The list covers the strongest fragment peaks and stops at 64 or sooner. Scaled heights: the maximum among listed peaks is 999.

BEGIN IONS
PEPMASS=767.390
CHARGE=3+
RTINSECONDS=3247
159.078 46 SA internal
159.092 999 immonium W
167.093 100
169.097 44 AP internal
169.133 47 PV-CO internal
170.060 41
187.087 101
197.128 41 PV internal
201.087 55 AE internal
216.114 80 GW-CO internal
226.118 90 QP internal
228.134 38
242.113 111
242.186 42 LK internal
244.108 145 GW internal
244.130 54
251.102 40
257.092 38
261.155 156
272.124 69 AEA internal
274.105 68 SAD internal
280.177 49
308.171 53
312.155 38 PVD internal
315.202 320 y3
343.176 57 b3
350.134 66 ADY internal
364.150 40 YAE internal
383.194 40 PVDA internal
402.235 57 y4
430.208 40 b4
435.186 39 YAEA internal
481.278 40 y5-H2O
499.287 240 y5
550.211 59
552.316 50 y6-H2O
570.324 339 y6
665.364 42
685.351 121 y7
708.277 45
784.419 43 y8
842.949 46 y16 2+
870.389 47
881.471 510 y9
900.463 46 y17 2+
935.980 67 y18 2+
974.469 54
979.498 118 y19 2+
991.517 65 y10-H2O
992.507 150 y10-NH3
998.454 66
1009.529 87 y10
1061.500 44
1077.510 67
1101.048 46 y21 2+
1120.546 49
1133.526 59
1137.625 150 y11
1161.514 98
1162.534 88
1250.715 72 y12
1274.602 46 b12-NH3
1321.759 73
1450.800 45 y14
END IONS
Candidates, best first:
- VGWSADYAEALKQPVDAPSPAK 0.99
PTMs: none
Formula: C104H158N26O33
Theoretical neutral mass: 2299.1485 Da
Backbone bonds with an ion: 16 of 21
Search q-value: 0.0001
Protein match: Uncharacterized isochorismatase family protein YecD (yecD, P0ADI8)
Precursor neutral mass: 2299.148 Da

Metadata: The sample is from Escherichia coli. Proteins were digested with trypsin. The mass spectrometer used was Q Exactive, with HCD as the fragmentation method.